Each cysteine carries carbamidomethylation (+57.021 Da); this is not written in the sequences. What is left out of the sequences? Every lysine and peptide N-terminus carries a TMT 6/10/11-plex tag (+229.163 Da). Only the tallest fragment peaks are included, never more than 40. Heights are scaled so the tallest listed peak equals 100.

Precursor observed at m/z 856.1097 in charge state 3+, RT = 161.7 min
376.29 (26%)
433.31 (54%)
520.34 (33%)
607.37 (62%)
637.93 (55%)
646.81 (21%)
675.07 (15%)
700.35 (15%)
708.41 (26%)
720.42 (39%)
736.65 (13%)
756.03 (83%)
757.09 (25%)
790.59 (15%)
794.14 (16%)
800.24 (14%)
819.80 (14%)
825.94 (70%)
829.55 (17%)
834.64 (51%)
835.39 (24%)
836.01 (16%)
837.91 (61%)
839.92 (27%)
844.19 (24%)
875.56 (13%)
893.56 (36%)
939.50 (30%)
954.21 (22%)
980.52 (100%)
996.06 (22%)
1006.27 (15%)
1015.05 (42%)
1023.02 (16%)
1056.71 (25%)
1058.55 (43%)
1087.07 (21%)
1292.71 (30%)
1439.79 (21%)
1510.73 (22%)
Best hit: DVLEGYN[Deamidated]GTIFAYGQTSSGK (prob. 85%)
PTMs: deamidation on N7
Molecular formula: C109[13C]8H178N24[15N]2O38
Calculated mass: 2565.3004 Da
Precursor mass error: +2.7 ppm
Intensity explained: 64%
Cleavages seen: 9 of 19
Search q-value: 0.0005
Precursor neutral mass: 2565.307 Da
Assignments: y1 (376.29), y2 (433.31), y3 (520.34), y4 (607.37), y10 2+ (637.93), b10 2+ (646.81), y5 (708.41), b11 2+ (720.42), b12 2+ (756.03), b13 2+ (837.91), y7-H2O (875.56), y7 (893.56), b16 2+ (980.52), b17-H2O 2+ (1015.05), y8 (1056.71), b18-H2O 2+ (1058.55), b19-H2O 2+ (1087.07), b10 (1292.71), b11 (1439.79), b12 (1510.73)

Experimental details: Derived from Homo sapiens. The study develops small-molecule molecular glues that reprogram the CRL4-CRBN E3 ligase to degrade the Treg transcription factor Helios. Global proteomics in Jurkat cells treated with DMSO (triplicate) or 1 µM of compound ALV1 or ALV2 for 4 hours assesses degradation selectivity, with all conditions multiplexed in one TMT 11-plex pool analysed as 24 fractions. Recorded for this sample: run type: fraction series; strain: Jurkat; material: cells; health: T-cell acute lymphoblastic leukemia cell line; time: 4 hours; tmt channels: vehicle (DMSO) x3, ALV1 1 µM, ALV2 1 µM; fraction: 8. The proteins underwent trypsin digestion. Measured on Orbitrap Fusion Lumos (CID). Low-resolution MS/MS; allow 0.5 m/z on fragment masses.